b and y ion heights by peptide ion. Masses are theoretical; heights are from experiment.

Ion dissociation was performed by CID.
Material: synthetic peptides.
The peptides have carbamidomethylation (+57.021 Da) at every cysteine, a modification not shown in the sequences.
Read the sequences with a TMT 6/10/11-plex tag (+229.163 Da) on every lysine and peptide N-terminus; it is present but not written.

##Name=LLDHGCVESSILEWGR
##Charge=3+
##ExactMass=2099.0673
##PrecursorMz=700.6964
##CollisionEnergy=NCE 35
232.140  2.6 (y2)
330.677  2.6 (y5++)
343.254  23.7 (b1)
354.716  18.4 (b4++)
383.226  23.7 (b5++)
418.220  57.9 (y3)
456.338  10.5 (b2)
463.242  92.1 (b6++)
474.251  13.2 (y8++)
512.776  55.3 (b7++)
547.262  23.7 (y4)
571.365  31.6 (b3)
577.297  89.5 (b8++)
588.306  7.9 (y10++)
620.813  100.0 (b9++)
660.346  47.4 (y5)
664.329  13.2 (b10++)
668.322  26.3 (y11++)
708.424  15.8 (b4)
720.871  7.9 (b11++)
765.446  7.9 (b5)
773.430  21.1 (y6)
777.413  21.1 (b12++)
822.875  5.3 (y14++)
841.935  42.1 (b13++)
860.462  36.8 (y7)
879.417  7.9 (y15++)
925.476  7.9 (b6)
934.974  21.1 (b14++)
947.495  47.4 (y8)
963.485  15.8 (b15++)
1024.545  2.6 (b7)
1076.537  31.6 (y9)
1153.587  2.6 (b8)
1175.605  21.1 (y10)
1335.636  2.6 (y11)
1392.658  5.3 (y12)

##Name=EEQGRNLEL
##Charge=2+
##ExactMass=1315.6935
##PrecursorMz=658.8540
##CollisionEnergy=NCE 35
359.213  19.4 (b1)
415.222  29.0 (b5++)
472.243  32.3 (b6++)
488.255  35.5 (b2)
528.785  32.3 (b7++)
593.307  100.0 (b8++)
616.314  19.4 (b3)
644.373  6.5 (y5)
673.335  9.7 (b4)
701.394  6.5 (y6)
829.437  32.3 (b5)
958.495  19.4 (y8)

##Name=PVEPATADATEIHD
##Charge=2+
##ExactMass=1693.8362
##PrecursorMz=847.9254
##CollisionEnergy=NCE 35
271.104  23.0 (y2)
384.188  12.0 (y3)
513.230  4.0 (y4)
522.236  1.0 (y10++)
614.278  6.0 (y5)
652.387  3.0 (b4)
685.315  28.0 (y6)
723.424  2.0 (b5)
781.407  100.0 (b13++)
800.342  10.0 (y7)
824.472  11.0 (b6)
871.379  2.0 (y8)
895.509  16.0 (b7)
972.427  1.0 (y9)
1010.536  54.0 (b8)
1081.573  13.0 (b9)
1182.620  11.0 (b10)
1311.663  40.0 (b11)
1424.747  78.0 (b12)

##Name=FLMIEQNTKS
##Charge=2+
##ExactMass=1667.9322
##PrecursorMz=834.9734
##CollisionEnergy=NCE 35
377.239  28.0 (b1)
463.308  9.0 (y2)
490.323  29.0 (b2)
564.355  8.0 (y3)
590.316  1.0 (y8++)
621.363  46.0 (b3)
646.858  1.0 (y9++)
678.398  17.0 (y4)
734.447  33.0 (b4)
782.452  87.0 (b9++)
806.457  100.0 (y5)
863.490  26.0 (b5)
935.500  38.0 (y6)
991.548  14.0 (b6)
1048.584  35.0 (y7)
1105.591  10.0 (b7)
1179.624  34.0 (y8)
1206.639  7.0 (b8)
1292.708  25.0 (y9)

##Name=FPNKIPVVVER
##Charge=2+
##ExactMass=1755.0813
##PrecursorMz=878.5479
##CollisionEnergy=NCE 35
304.162  1.0 (y2)
349.713  9.0 (y6++)
377.239  21.0 (b1)
403.230  2.0 (y3)
502.298  2.0 (y4)
529.842  6.0 (b5++)
578.368  1.0 (b6++)
584.884  3.0 (y8++)
588.334  8.0 (b3)
627.902  7.0 (b7++)
677.437  15.0 (b8++)
690.432  100.0 (y10++)
698.420  31.0 (y6)
726.971  10.0 (b9++)
791.492  18.0 (b10++)
811.504  8.0 (y7)
945.592  11.0 (b4)
1058.676  24.0 (b5)
1168.761  6.0 (y8)
1254.797  4.0 (b7)
1282.804  3.0 (y9)
1353.866  5.0 (b8)
1379.857  71.0 (y10)
1452.934  2.0 (b9)
1581.977  22.0 (b10)

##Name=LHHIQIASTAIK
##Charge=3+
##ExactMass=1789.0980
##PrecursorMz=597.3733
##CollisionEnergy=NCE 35
309.190  11.0 (b3++)
331.226  2.0 (y4++)
343.254  5.0 (b1)
365.732  11.0 (b4++)
374.742  2.0 (y5++)
376.276  60.0 (y1)
429.761  57.0 (b5++)
466.803  2.0 (y7++)
480.313  11.0 (b2)
486.303  57.0 (b6++)
489.360  67.0 (y2)
521.822  100.0 (b7++)
530.832  5.0 (y8++)
560.397  30.0 (y3)
565.338  23.0 (b8++)
587.374  8.0 (y9++)
615.861  14.0 (b9++)
617.372  12.0 (b3)
651.380  30.0 (b10++)
655.903  4.0 (y10++)
661.445  19.0 (y4)
707.922  29.0 (b11++)
724.433  7.0 (y11++)
730.456  22.0 (b4)
748.477  33.0 (y5)
819.514  24.0 (y6)
858.515  2.0 (b5)
932.598  8.0 (y7)
971.599  1.0 (b6)
1060.656  5.0 (y8)

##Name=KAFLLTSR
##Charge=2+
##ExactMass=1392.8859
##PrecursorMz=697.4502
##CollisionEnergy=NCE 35
262.151  3.4 (y2)
363.199  13.8 (y3)
368.721  3.4 (y6++)
459.812  51.7 (b4++)
476.283  17.2 (y4)
516.354  100.0 (b5++)
566.878  62.1 (b6++)
587.428  72.4 (b1)
589.367  24.1 (y5)
610.394  82.8 (b7++)
658.465  41.4 (b2)
736.435  41.4 (y6)
805.534  41.4 (b3)
807.472  62.1 (y7)
918.618  37.9 (b4)
1031.702  37.9 (b5)
1132.749  17.2 (b6)
1219.781  62.1 (b7)

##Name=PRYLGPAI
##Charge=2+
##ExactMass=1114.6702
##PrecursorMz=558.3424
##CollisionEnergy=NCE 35
203.139  1.0 (y2)
300.192  10.0 (y3)
357.213  7.0 (y4)
380.239  10.0 (b4++)
395.235  4.0 (y7++)
408.750  14.0 (b5++)
457.276  46.0 (b6++)
470.297  6.0 (y5)
483.324  12.0 (b2)
492.795  100.0 (b7++)
633.361  2.0 (y6)
646.387  4.0 (b3)
759.471  28.0 (b4)
789.462  3.0 (y7)
816.493  24.0 (b5)
984.583  11.0 (b7)

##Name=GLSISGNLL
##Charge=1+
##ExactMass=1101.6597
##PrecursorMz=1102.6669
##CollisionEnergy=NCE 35
400.276  10.0 (b2)
487.308  26.0 (b3)
600.392  29.0 (b4)
687.424  26.0 (b5)
703.398  2.0 (y7)
744.445  13.0 (b6)
816.483  4.0 (y8)
858.488  88.0 (b7)
971.572  100.0 (b8)

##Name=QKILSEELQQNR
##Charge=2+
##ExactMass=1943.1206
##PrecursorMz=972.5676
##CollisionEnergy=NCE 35
289.162  2.0 (y2)
358.229  12.0 (b1)
417.220  11.0 (y3)
458.728  1.0 (y7++)
545.279  13.0 (y4)
558.786  2.0 (y9++)
579.368  6.0 (b6++)
643.890  22.0 (b7++)
658.363  86.0 (y5)
700.432  21.0 (b8++)
715.487  75.0 (b2)
764.461  45.0 (b9++)
787.406  76.0 (y6)
793.957  46.0 (y11++)
828.571  92.0 (b3)
885.512  59.0 (b11++)
916.448  23.0 (y7)
941.655  82.0 (b4)
1003.480  62.0 (y8)
1028.687  24.0 (b5)
1116.564  65.0 (y9)
1157.729  70.0 (b6)
1229.648  58.0 (y10)
1286.772  100.0 (b7)
1399.856  36.0 (b8)
1527.915  30.0 (b9)
1586.906  34.0 (y11)
1655.973  14.0 (b10)
1770.016  52.0 (b11)

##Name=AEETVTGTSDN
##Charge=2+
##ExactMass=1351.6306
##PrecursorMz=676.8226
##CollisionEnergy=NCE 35
248.088  9.0 (y2)
301.207  2.0 (b1)
335.120  15.0 (y3)
430.250  2.0 (b2)
436.167  5.0 (y4)
493.189  16.0 (y5)
559.292  8.0 (b3)
594.237  82.0 (y6)
660.340  14.0 (b4)
693.305  6.0 (y7)
759.409  100.0 (b5)
794.353  2.0 (y8)
860.456  34.0 (b6)
917.478  8.0 (b7)
923.395  2.0 (y9)
1018.525  39.0 (b8)
1052.438  2.0 (y10)
1105.557  8.0 (b9)
1220.584  6.0 (b10)

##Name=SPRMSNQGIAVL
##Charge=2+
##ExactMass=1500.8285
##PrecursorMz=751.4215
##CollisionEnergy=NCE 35
317.202  2.0 (b1)
451.739  1.0 (b6++)
515.769  2.0 (b7++)
544.798  12.0 (y10++)
600.821  36.0 (b9++)
636.340  100.0 (b10++)
685.874  66.0 (b11++)
701.397  2.0 (b4)
902.472  1.0 (b6)
1030.530  2.0 (b7)
1087.552  2.0 (b8)
1185.641  5.0 (y11)
1200.636  4.0 (b9)
1271.673  4.0 (b10)

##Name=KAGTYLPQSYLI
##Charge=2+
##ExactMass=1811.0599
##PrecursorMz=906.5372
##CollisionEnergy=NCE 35
546.845  18.0 (b6++)
587.428  3.0 (b1)
595.371  2.0 (b7++)
658.465  1.0 (b2)
659.400  26.0 (b8++)
702.916  27.0 (b9++)
715.487  1.0 (b3)
720.393  20.0 (y6)
784.448  57.0 (b10++)
816.534  3.0 (b4)
833.477  4.0 (y7)
840.990  100.0 (b11++)
979.598  14.0 (b5)
1092.682  65.0 (b6)
1317.793  3.0 (b8)
1404.825  1.0 (b9)